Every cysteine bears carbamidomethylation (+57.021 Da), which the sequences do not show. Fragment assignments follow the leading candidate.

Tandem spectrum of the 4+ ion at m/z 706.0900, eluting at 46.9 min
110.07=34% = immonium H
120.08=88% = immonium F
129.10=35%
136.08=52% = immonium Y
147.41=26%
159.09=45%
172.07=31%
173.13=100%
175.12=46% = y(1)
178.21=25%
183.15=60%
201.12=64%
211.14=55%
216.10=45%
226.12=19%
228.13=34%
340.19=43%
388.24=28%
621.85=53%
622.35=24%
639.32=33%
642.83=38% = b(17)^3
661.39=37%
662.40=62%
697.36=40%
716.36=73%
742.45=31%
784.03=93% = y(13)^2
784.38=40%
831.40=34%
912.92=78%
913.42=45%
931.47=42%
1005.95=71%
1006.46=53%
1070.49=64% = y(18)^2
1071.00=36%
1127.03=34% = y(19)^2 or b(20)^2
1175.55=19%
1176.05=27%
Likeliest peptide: ESGASHLSFPKNSKYEYDPDISPPR - tentative, 45%
Observed mass: 2820.331 Da

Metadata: Recorded for this sample: run type: standard; material: synthetic tryptic peptide pool. Instrument: Orbitrap Fusion ETD; fragmentation: HCD. The fragment scans are low resolution (about ±0.5 m/z). These are synthetic peptides, not a digest.